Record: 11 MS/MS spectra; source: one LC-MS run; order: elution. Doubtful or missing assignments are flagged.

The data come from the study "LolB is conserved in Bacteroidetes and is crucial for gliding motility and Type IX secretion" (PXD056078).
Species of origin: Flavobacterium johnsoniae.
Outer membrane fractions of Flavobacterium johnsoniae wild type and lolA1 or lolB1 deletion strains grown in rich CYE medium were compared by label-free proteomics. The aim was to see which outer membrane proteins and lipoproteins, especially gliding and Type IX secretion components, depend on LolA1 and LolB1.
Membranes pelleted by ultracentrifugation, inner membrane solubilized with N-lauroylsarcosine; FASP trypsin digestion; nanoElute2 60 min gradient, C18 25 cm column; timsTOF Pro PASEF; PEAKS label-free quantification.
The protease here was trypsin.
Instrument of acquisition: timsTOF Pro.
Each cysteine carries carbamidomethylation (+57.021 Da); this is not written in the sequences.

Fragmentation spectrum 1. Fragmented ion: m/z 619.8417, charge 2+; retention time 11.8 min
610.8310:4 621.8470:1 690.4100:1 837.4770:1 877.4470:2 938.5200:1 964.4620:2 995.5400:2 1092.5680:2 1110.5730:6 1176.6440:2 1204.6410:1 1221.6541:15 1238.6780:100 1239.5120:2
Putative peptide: KDGTFNTLSKK [90%]
PTMs: none | Backbone bonds with an ion: 8 of 10
Peaks accounted for:
* 690.4100 = y6
* 837.4770 = y7
* 938.5200 = y8
* 995.5400 = y9
* 1110.5730 = y10
* 877.4470 = b8
* 964.4620 = b9
* 1092.5680 = b10
* 610.8310 = parent-H2O 2+

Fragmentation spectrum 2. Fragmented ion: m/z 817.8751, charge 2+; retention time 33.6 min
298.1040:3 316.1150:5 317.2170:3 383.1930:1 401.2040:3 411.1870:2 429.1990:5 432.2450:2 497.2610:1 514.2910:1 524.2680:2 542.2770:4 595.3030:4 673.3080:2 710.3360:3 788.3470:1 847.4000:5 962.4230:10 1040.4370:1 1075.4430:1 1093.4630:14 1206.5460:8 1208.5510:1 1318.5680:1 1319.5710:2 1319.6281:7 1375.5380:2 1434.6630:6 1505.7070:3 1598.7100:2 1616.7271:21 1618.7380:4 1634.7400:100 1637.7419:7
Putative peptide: EADLLMDHDYDGIK [99%]
PTMs: none | Backbone bonds with an ion: 12 of 13
Peaks accounted for:
* 317.2170 = y3
* 432.2450 = y4
* 595.3030 = y5
* 710.3360 = y6
* 847.4000 = y7
* 962.4230 = y8
* 1093.4630 = y9
* 1206.5460 = y10
* 1319.6281 = y11
* 1434.6630 = y12
* 1505.7070 = y13
* 316.1150 = b3
* 429.1990 = b4
* 542.2770 = b5
* 788.3470 = b7
* 1040.4370 = b9
* 1375.5380 = b12
* 1075.4430 = y9-H2O
* 298.1040 = b3-H2O
* 411.1870 = b4-H2O
* 524.2680 = b5-H2O
* 401.2040 = a4
* 514.2910 = a5
* 1634.7400 = parent

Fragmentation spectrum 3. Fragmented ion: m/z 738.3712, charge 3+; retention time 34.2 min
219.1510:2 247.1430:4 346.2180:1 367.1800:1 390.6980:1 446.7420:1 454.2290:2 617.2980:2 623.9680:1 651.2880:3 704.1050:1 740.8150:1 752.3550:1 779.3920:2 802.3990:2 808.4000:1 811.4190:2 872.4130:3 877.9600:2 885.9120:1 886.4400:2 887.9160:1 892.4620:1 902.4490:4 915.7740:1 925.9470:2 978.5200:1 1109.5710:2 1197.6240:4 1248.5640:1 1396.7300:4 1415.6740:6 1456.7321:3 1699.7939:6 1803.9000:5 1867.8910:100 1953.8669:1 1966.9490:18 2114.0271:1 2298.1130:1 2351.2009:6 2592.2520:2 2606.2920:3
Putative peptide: VFVPAGEVYTEEIKNSQM[Oxidation]R [90%]
PTMs: oxidation on M18 | Backbone bonds with an ion: 8 of 18
Peaks accounted for:
* 651.2880 = y5
* 779.3920 = y6
* 892.4620 = y7
* 446.7420 = y7 2+
* 1699.7939 = y14
* 885.9120 = y15 2+
* 1867.8910 = y16
* 1966.9490 = y17
* 2114.0271 = y18
* 247.1430 = b2
* 346.2180 = b3
* 617.2980 = y10-H2O 2+
* 925.9470 = y16-NH3 2+
* 219.1510 = a2
* 454.2290 = int PAGEV

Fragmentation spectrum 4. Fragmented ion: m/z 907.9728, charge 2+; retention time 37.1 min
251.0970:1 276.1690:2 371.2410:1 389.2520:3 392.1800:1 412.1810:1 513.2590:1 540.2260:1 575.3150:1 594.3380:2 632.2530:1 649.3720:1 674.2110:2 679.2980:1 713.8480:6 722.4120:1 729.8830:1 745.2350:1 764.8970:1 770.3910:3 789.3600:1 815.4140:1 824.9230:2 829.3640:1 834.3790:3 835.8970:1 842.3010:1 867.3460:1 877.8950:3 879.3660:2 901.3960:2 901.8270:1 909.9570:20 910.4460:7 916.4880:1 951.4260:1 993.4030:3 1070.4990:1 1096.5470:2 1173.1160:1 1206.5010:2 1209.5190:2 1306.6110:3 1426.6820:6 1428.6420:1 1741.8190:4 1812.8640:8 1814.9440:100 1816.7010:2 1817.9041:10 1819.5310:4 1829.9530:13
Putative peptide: FKLPYAEDQYNIVSK [60%]
Peaks accounted for:
* 1426.6820 = y12
* 713.8480 = y12 2+
* 770.3910 = y13 2+
* 276.1690 = b2
* 389.2520 = b3
* 649.3720 = b5
* 371.2410 = b3-H2O
* 1814.9440 = parent

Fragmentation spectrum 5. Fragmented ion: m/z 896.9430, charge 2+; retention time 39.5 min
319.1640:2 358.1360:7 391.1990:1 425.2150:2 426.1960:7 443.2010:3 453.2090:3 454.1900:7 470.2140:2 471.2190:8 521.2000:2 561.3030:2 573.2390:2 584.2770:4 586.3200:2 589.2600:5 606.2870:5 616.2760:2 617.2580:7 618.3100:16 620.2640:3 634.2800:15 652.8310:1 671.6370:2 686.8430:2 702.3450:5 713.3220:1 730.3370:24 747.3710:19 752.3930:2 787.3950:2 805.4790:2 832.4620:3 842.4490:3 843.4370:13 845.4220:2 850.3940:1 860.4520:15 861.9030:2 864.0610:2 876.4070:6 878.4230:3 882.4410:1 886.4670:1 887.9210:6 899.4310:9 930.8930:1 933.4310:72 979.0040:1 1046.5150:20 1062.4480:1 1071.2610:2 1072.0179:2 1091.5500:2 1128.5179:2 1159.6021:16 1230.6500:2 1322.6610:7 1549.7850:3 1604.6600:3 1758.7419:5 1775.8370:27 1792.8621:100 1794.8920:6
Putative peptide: QDNLYLIGEEGSEGLR [99%]
PTMs: none | Backbone bonds with an ion: 9 of 15
Peaks accounted for:
* 561.3030 = y5
* 876.4070 = y8
* 933.4310 = y9
* 1159.6021 = y11
* 1322.6610 = y12
* 1549.7850 = y14
* 358.1360 = b3
* 471.2190 = b4
* 634.2800 = b5
* 747.3710 = b6
* 860.4520 = b7
* 1046.5150 = b9
* 652.8310 = y12-H2O 2+
* 453.2090 = b4-H2O
* 454.1900 = b4-NH3
* 616.2760 = b5-H2O
* 617.2580 = b5-NH3
* 730.3370 = b6-NH3
* 842.4490 = b7-H2O
* 843.4370 = b7-NH3
* 606.2870 = a5
* 832.4620 = a7
* 887.9210 = parent-H2O 2+
* 1792.8621 = parent
* 391.1990 = int NLY

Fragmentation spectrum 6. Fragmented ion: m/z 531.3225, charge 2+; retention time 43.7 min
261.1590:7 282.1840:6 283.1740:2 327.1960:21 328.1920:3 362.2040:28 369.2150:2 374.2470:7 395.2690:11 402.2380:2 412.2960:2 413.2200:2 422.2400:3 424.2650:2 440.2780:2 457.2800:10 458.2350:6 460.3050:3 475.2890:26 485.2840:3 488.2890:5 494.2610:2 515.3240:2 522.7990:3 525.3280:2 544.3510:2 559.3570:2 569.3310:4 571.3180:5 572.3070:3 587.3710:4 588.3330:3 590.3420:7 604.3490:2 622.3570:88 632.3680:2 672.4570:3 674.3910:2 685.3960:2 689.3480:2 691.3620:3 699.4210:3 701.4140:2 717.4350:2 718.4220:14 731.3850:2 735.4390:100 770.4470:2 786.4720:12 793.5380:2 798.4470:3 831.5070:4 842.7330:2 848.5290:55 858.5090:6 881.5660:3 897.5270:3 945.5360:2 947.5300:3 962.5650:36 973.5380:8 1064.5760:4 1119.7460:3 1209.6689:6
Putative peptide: VNILFLTNK [99%]
PTMs: none | Backbone bonds with an ion: 7 of 8
Peaks accounted for:
* 261.1590 = y2
* 362.2040 = y3
* 475.2890 = y4
* 622.3570 = y5
* 735.4390 = y6
* 848.5290 = y7
* 962.5650 = y8
* 440.2780 = b4
* 457.2800 = y4-H2O
* 604.3490 = y5-H2O
* 717.4350 = y6-H2O
* 718.4220 = y6-NH3
* 831.5070 = y7-NH3
* 945.5360 = y8-NH3
* 897.5270 = b8-H2O
* 412.2960 = a4
* 522.7990 = parent-NH3 2+
* 374.2470 = int ILF
* 488.2890 = int NILF

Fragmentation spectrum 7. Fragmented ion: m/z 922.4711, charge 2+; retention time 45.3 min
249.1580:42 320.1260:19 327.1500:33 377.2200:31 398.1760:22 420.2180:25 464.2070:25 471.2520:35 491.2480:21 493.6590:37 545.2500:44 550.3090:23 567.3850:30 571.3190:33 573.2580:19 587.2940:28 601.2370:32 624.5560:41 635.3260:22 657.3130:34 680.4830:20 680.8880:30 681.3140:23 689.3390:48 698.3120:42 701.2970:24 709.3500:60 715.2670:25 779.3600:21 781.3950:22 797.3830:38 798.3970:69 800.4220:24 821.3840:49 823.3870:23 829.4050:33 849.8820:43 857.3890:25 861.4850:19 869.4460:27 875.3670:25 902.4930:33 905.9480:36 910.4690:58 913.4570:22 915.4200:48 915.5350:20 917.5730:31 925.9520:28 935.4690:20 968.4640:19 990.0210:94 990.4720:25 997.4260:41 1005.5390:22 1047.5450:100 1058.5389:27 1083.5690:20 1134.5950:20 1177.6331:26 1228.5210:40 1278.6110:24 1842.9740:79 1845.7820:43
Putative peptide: AVYYSNVILNGVMGSEK [90%]
PTMs: none | Backbone bonds with an ion: 4 of 16
Peaks accounted for:
* 821.3840 = y8
* 1047.5450 = y10
* 698.3120 = b6
* 797.3830 = b7
* 910.4690 = b8
* 689.3390 = y7-H2O
* 1005.5390 = b9-H2O
* 913.4570 = parent-H2O 2+

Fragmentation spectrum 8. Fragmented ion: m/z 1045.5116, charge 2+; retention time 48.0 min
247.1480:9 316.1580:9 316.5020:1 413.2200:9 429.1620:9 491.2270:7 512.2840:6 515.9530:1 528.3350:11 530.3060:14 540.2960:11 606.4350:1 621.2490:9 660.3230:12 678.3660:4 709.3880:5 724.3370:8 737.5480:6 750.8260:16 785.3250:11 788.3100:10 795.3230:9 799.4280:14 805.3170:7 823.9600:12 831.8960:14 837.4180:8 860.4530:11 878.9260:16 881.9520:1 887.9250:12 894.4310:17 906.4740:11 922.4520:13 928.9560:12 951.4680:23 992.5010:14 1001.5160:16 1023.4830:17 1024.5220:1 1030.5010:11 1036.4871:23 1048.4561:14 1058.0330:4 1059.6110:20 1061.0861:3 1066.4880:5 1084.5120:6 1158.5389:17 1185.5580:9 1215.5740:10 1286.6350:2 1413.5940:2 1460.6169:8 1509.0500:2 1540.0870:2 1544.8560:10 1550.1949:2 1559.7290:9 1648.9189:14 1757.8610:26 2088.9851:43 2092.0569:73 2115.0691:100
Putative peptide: VFSPVFEVYAGGENIGNYK [90%]
PTMs: none | Backbone bonds with an ion: 7 of 18
Peaks accounted for:
* 837.4180 = y7
* 894.4310 = y8
* 951.4680 = y9
* 1185.5580 = y11
* 878.9260 = y16 2+
* 922.4520 = y17 2+
* 247.1480 = b2
* 530.3060 = b5
* 413.2200 = b4-H2O
* 512.2840 = b5-H2O

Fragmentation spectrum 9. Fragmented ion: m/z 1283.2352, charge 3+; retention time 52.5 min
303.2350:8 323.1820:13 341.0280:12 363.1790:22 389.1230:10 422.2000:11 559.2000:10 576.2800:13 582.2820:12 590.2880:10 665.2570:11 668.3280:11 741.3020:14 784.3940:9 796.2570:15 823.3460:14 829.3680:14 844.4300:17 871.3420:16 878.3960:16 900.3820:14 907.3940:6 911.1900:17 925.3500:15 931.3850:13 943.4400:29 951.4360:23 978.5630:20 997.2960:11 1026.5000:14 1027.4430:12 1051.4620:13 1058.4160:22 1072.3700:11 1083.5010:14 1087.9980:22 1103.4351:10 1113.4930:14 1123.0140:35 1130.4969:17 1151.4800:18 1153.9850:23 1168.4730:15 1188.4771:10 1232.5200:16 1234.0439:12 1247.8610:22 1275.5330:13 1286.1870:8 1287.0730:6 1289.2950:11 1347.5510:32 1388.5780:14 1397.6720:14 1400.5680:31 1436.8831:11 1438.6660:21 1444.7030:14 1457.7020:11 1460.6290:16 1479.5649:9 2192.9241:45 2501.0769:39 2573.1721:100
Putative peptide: AEADAIAAASATEEAATEEVAEAAEEAPAAEENNETTEA [60%]
Peaks accounted for:
* 1275.5330 = y12
* 784.3940 = b9
* 2573.1721 = b27

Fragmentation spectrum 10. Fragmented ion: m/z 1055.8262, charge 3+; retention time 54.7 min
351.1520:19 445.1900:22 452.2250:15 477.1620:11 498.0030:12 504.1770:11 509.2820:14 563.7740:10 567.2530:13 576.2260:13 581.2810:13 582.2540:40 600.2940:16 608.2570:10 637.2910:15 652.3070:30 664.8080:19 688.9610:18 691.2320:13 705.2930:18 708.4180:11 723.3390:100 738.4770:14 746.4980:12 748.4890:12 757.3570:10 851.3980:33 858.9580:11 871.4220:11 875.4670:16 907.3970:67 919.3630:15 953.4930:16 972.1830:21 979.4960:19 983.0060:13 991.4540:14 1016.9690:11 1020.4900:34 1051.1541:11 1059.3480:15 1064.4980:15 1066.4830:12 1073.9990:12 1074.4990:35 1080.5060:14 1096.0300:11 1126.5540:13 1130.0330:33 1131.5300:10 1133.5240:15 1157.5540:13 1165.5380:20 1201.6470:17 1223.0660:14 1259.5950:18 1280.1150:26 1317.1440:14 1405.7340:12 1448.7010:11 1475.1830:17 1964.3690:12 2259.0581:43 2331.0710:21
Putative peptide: SIEDYDLAINQSVVYEEAFQQAAENYR [90%]
PTMs: none | Backbone bonds with an ion: 11 of 26
Peaks accounted for:
* 452.2250 = y3
* 652.3070 = y5
* 723.3390 = y6
* 851.3980 = y7
* 563.7740 = y9 2+
* 2259.0581 = y19
* 1130.0330 = y19 2+
* 1165.5380 = y20 2+
* 445.1900 = b4
* 608.2570 = b5
* 907.3970 = b8
* 1020.4900 = b9
* 1448.7010 = b13
* 1064.4980 = y18-H2O 2+

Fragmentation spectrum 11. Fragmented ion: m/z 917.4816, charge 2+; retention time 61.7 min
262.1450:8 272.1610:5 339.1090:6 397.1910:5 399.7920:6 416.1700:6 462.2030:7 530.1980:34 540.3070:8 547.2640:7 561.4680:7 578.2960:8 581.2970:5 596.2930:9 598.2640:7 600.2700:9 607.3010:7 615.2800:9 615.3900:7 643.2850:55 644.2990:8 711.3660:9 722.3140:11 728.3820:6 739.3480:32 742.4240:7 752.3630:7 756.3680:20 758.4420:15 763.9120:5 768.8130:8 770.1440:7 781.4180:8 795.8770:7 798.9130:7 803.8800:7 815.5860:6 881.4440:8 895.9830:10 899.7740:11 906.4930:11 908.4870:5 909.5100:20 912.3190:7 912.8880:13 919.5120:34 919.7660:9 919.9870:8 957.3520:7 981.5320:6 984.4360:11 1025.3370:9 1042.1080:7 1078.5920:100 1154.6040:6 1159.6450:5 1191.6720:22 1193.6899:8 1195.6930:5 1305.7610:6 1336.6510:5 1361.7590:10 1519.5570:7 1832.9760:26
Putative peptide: DNWNILPSLSYIGVSR [90%]
PTMs: none | Backbone bonds with an ion: 5 of 15
Peaks accounted for:
* 781.4180 = y7
* 981.5320 = y9
* 1078.5920 = y10
* 1191.6720 = y11
* 530.1980 = b4
* 643.2850 = b5
* 756.3680 = b6
* 739.3480 = b6-NH3